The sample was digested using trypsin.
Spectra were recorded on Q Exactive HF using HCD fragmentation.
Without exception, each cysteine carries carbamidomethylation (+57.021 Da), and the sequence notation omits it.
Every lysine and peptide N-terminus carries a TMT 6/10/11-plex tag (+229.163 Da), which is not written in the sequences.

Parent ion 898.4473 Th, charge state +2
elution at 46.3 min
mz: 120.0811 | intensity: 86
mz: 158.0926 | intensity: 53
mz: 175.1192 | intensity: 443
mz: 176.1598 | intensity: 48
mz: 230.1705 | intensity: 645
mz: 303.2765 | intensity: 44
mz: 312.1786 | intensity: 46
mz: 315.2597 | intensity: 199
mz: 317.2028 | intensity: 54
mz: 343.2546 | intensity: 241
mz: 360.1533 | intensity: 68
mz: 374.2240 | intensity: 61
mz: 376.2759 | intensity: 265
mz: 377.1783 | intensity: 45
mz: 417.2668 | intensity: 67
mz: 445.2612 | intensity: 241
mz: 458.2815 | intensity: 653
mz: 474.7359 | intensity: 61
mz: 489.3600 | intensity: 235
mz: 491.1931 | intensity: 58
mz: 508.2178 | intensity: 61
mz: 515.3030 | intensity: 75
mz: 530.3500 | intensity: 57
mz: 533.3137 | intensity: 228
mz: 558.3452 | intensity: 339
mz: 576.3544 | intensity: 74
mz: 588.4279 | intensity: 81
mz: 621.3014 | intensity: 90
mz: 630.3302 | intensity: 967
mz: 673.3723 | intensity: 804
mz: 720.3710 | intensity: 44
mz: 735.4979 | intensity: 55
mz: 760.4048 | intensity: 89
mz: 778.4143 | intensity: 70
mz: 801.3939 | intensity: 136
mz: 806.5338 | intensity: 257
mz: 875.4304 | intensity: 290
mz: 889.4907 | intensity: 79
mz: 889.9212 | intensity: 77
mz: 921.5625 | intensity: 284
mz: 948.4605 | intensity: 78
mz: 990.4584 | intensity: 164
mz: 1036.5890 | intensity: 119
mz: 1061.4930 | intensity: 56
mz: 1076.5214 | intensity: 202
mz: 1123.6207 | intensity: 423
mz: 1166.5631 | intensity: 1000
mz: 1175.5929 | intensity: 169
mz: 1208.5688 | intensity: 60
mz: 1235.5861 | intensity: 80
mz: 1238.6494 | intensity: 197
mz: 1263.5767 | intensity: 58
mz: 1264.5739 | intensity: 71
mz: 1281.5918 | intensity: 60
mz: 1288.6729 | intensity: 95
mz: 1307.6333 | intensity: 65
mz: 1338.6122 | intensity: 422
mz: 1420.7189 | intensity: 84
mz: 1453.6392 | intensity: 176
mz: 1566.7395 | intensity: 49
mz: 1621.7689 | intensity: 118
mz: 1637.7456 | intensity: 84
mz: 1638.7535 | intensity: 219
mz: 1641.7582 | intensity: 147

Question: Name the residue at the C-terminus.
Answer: Arginine (R).

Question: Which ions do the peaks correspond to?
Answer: 175.1192 y1, 377.1783 y3, 508.2178 y4, 621.3014 y5, 720.3710 y6, 1166.5631 y10, 1281.5918 y11, 1338.6122 y12, 1453.6392 y13, 343.2546 b1, 458.2815 b2, 515.3030 b3, 630.3302 b4, 801.3939 b6, 948.4605 b7, 1076.5214 b8, 1175.5929 b9, 1288.6729 b10, 1621.7689 b13, 158.0926 y1-NH3, 360.1533 y3-NH3, 491.1931 y4-NH3, 1263.5767 y11-H2O, 1264.5739 y11-NH3, 315.2597 a1, 120.0811 F immonium, 230.1705 whole tag

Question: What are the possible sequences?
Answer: IDGN(+0.98)GNFQVLMSDR
How sure: very strong
Lower-ranked matches: -

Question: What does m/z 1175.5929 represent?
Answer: m/z 1175.5929: b9, the first 9 residues (IDGNGNFQV), charge 1+.

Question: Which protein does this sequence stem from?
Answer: von Willebrand factor (Vwf, Q8CIZ8), residues 140 to 153.

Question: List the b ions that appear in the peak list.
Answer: b1, b2, b3, b4, b6, b7, b8, b9, b10 and b13.